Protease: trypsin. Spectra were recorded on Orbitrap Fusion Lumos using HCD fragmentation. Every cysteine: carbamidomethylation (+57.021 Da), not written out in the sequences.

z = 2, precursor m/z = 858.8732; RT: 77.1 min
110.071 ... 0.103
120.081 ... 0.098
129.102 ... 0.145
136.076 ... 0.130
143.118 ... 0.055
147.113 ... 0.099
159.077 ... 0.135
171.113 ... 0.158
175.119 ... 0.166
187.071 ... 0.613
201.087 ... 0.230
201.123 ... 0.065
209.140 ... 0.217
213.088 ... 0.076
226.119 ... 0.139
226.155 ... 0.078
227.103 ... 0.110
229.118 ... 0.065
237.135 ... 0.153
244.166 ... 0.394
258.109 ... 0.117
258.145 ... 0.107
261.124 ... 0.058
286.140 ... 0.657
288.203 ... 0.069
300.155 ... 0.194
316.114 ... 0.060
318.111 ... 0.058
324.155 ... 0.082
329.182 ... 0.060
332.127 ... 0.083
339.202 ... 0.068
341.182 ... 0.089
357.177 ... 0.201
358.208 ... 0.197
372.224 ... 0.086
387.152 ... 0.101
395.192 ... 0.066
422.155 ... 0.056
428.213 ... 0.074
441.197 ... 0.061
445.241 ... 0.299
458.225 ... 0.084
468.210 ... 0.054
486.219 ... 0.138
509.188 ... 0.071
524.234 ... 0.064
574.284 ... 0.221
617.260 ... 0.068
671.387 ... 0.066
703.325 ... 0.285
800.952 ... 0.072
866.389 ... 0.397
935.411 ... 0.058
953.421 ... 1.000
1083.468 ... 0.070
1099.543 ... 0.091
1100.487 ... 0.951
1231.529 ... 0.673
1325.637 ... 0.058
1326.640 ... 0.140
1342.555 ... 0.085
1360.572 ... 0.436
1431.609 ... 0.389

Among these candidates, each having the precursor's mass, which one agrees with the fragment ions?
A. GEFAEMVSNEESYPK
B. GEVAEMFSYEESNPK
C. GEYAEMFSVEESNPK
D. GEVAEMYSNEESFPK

B, which is GEVAEMFSYEESNPK.

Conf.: almost certain, 99%
Ion assignments:
  147.113 y1
  244.166 y2
  358.208 y3
  445.241 y4
  574.284 y5
  703.325 y6
  866.389 y7
  953.421 y8
  1100.487 y9
  1231.529 y10
  1360.572 y11
  1431.609 y12
  187.071 b2
  286.140 b3
  357.177 b4
  486.219 b5
  617.260 b6
  129.102 y1-H2O
  226.155 y2-H2O
  341.182 y3-NH3
  428.213 y4-NH3
  935.411 y8-H2O
  1083.468 y9-NH3
  1342.555 y11-H2O
  468.210 b5-H2O
  159.077 a2
  258.145 a3
  329.182 a4
  458.225 a5
  143.118 VA-CO internal
  171.113 VA internal
  201.087 AE internal
  201.123 EV-CO internal
  229.118 EV internal
  300.155 EVA internal
  332.127 AEM internal
  422.155 YEE internal
  509.188 SYEE internal
  120.081 Imm-F
  136.076 Imm-Y